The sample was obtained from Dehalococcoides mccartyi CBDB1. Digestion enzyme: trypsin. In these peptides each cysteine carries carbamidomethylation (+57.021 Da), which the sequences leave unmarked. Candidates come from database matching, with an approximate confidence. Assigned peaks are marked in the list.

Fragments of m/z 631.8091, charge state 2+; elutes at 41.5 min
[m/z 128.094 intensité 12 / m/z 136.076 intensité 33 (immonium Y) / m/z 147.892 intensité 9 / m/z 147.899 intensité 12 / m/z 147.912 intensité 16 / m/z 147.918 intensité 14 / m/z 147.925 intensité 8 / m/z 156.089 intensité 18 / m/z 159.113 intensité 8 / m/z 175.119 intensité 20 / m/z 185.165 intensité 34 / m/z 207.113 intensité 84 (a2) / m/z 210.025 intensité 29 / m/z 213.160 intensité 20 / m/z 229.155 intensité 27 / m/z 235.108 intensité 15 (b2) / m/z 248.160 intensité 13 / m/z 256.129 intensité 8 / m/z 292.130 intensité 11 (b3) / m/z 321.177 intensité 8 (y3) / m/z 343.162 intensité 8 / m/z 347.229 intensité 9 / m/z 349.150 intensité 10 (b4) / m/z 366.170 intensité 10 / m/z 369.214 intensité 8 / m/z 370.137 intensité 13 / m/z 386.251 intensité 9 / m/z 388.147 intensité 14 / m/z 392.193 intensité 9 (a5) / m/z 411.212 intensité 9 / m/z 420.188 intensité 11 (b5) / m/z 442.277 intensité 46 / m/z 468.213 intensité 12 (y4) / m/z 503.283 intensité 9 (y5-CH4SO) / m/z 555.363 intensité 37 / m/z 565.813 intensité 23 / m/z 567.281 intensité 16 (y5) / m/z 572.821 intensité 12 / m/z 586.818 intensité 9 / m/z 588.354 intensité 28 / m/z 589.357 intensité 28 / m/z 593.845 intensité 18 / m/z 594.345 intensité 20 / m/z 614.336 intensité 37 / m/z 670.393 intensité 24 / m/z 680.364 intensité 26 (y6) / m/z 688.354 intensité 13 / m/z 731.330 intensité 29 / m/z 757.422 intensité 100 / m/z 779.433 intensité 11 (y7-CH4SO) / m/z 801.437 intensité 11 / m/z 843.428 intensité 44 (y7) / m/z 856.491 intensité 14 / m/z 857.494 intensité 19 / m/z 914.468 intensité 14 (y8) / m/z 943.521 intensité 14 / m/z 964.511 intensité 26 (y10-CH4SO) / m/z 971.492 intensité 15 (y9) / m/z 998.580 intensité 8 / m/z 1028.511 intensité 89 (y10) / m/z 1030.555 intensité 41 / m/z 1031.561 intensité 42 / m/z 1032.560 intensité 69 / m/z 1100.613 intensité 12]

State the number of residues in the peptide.
It has 12 residues.

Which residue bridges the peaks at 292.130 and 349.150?
The step is 57.020; glycine (G) has residue mass 57.021 and matches it.

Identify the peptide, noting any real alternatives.
AYGGAYIVM[+15.9949]SSK
Probability: 99%

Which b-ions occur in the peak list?
b2, b3, b4 and b5.

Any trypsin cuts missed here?
No missed sites.